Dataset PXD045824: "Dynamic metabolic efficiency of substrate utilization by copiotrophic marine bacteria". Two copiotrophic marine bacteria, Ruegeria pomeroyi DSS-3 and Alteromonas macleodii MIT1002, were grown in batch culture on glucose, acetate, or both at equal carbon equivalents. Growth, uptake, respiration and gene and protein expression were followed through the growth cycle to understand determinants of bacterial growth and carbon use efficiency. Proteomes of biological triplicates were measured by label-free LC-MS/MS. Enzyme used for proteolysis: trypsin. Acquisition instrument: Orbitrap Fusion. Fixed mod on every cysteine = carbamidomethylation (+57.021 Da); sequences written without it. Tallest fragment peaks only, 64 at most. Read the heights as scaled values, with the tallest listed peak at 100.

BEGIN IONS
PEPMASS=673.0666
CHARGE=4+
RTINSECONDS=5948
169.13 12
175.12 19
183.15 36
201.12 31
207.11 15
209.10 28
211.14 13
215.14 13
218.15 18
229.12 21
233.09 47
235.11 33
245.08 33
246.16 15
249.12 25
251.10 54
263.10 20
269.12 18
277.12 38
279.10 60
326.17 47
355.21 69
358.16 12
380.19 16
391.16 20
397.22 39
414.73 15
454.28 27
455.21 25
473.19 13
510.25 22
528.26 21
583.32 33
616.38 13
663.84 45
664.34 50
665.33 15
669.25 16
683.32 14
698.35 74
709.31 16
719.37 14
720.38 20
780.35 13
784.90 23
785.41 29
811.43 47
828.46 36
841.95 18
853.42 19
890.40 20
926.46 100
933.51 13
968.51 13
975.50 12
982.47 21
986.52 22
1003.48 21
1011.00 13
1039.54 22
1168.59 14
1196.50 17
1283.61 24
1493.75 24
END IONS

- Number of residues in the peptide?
  Number of residues: 23.

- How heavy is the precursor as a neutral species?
  With 1.00728 as the proton mass, (m/z − 1.00728) × 4 = 2688.237 Da.

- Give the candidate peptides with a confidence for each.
  YDFENPGNKMPIDEIDLDEVHAK - 0.99

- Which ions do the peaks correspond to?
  {"y2 +AK": 218.15, "y3 +H": 355.21, "y4 +V": 454.28, "y5 +E": 583.32, "y6 +D": 698.35, "y7 +L": 811.43, "y8 +D": 926.46, "y9 +I": 1039.54, "y10 +E": 1168.59, "y11 +D": 1283.61, "y13 +PI": 1493.75, "y18^2": 1011.00, "b2 +YD": 279.10, "b5 +FEN": 669.25, "b10": 1196.50, "y2-NH3": 201.12, "y8-NH3^2": 455.21, "a2": 251.10, "int PI-CO": 183.15, "int HA": 209.10, "int PI": 211.14, "int ID": 229.12, "int DF-CO": 235.11, "int DE": 245.08, "int FE-CO": 249.12, "int DF": 263.10, "int NPG": 269.12, "int FE": 277.12, "int PID": 326.17, "int IDE": 358.16, "int FEN": 391.16, "int PGNK": 397.22, "int DEID": 473.19, "int PGNKM": 528.26, "int PIDEID": 683.32}
Looks chimeric with: KFVSAADITVGTPDISLAGR/3 at m/z 673.37, with y1 175.12, b7 719.37, y8 828.46, b9 933.51, y10 986.52